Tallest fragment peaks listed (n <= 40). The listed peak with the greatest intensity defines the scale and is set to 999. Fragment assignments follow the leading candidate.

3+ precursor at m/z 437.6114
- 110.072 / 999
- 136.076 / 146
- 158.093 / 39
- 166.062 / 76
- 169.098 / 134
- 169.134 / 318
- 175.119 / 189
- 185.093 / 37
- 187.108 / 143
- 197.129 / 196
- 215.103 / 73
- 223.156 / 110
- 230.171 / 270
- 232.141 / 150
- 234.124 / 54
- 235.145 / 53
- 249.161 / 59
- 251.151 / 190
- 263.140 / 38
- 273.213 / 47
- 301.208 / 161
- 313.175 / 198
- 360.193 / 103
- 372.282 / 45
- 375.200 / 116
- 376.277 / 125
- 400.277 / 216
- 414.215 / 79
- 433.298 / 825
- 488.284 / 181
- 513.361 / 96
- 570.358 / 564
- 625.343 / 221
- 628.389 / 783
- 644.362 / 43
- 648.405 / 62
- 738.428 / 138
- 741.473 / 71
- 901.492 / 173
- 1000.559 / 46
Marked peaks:
110.072,imm. H
223.156,internal LH-CO
230.171,cleaved tag
251.151,internal LH
273.213,a1
301.208,b1
372.282,a2
376.277,y1
400.277,b2
433.298,y2
513.361,b3
570.358,y3
628.389,b4
741.473,b5
Match: [TMT6plex]-AVLDLHGK[TMT6plex], confident
Modified residues: a TMT 6/10/11-plex tag on the N-terminus and a TMT 6/10/11-plex tag on K8; Elemental formula: C54[13C]8H105N13[15N]2O15; Mass error: +0.0 ppm; Explained intensity: 60%; Bonds covered: 7 of 7; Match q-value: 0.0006; Neutral mass: 1309.812 Da; Order taken from the database: none

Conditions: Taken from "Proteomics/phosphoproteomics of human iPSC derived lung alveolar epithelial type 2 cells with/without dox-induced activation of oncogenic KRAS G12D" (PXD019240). This one is from Homo sapiens. The sample: strain: iPSC line with NKX2-1 GFP and SFTPC tdTomato reporters; material: iPSC-derived alveolar epithelial type 2 cells; genotype: doxycycline-inducible KRAS G12D in AAVS1; extract: whole proteome; tmt mix: doxycycline vs vehicle. Proteolysis: trypsin. Run on Q Exactive HF-X. Fragment peaks have been charge-reduced to 1+ wherever their charge could be determined.